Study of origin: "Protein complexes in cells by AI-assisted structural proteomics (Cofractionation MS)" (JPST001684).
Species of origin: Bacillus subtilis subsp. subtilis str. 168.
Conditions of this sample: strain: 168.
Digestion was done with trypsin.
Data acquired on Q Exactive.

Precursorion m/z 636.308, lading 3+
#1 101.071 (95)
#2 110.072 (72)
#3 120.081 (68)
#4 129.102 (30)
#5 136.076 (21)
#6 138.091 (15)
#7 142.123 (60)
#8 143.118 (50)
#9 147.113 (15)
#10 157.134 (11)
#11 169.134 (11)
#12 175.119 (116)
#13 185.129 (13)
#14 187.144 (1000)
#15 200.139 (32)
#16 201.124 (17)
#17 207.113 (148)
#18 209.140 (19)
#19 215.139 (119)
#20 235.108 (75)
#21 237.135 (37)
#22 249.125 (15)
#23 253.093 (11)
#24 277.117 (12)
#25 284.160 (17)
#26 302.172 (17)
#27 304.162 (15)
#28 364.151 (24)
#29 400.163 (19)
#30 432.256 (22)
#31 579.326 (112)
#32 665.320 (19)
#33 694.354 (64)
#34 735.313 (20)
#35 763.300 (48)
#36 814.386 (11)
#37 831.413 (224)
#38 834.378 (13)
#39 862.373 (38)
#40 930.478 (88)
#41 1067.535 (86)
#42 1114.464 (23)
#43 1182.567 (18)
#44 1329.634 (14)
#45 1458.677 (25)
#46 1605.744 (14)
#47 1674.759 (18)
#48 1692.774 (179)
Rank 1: TISFEFDHVHDFKER (secure, 99%)
Molecular formula: C87H123N23O26 | Calculated monoisotopic mass: 1905.9010 Da | Share of listed intensity explained: 84% | Bonds covered: 13 of 14 | From protein: 2-oxoglutarate dehydrogenase E1 component (odhA, P23129) | Organism: Bacillus subtilis | Neutral mass: 1905.902 Da | Residues the ladder does not order: T1-I2
Peak labels:
#1 101.071 (95) = none
#2 110.072 (72) = immonium H
#3 120.081 (68) = immonium F
#4 129.102 (30) = none
#5 136.076 (21) = none
#6 138.091 (15) = none
#7 142.123 (60) = none
#8 143.118 (50) = none
#9 147.113 (15) = none
#10 157.134 (11) = none
#11 169.134 (11) = none
#12 175.119 (116) = y1
#13 185.129 (13) = none
#14 187.144 (1000) = a2
#15 200.139 (32) = none
#16 201.124 (17) = int(IS)
#17 207.113 (148) = int(SF-CO)
#18 209.140 (19) = int(HV-CO)
#19 215.139 (119) = b2
#20 235.108 (75) = int(SF)
#21 237.135 (37) = int(HV)
#22 249.125 (15) = int(FE-CO)
#23 253.093 (11) = int(DH)
#24 277.117 (12) = int(FE)
#25 284.160 (17) = b3-H2O
#26 302.172 (17) = b3
#27 304.162 (15) = y2
#28 364.151 (24) = int(SFE)
#29 400.163 (19) = int(FDH)
#30 432.256 (22) = y3
#31 579.326 (112) = y4
#32 665.320 (19) = y10++
#33 694.354 (64) = y5
#34 735.313 (20) = none
#35 763.300 (48) = none
#36 814.386 (11) = y6-NH3
#37 831.413 (224) = y6
#38 834.378 (13) = none
#39 862.373 (38) = none
#40 930.478 (88) = y7
#41 1067.535 (86) = y8
#42 1114.464 (23) = none
#43 1182.567 (18) = y9
#44 1329.634 (14) = y10
#45 1458.677 (25) = y11
#46 1605.744 (14) = y12
#47 1674.759 (18) = y13-H2O
#48 1692.774 (179) = y13